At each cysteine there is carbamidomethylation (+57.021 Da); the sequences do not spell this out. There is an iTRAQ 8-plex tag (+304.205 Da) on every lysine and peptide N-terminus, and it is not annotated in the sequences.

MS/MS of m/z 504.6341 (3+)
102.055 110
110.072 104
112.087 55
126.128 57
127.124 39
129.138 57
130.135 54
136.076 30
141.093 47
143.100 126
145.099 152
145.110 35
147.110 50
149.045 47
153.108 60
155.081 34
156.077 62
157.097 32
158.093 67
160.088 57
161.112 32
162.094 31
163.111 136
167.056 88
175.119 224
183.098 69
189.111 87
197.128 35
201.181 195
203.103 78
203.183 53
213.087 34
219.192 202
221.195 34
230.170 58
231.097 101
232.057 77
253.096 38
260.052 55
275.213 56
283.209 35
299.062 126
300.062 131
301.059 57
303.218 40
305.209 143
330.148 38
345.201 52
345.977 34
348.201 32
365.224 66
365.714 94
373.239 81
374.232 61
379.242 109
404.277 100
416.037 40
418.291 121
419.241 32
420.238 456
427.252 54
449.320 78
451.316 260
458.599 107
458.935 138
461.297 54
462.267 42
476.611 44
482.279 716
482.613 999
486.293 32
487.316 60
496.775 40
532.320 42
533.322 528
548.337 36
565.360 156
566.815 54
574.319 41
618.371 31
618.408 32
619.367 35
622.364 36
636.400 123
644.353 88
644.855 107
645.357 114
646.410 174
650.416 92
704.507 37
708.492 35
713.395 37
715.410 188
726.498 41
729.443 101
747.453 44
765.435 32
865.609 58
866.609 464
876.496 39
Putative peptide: DLITEANK - very strong
Modified residues: only the fixed ones
Formula: C52[13C]14H114N16[15N]2O21
Precursor error: -0.8 ppm
Bonds covered: 7 of 7
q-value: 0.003
Annotation: 102.055 immonium E, 305.209 tag ion, 420.238 b1, 451.316 y1, 533.322 b2, 548.337 y2-NH3, 565.360 y2, 618.408 a3, 619.367 y3-NH3, 636.400 y3, 646.410 b3, 729.443 b4-H2O, 747.453 b4, 765.435 y4, 876.496 b5

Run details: The origin of the sample is Penaeus vannamei. Digestion enzyme: trypsin. The instrument was Q Exactive HF.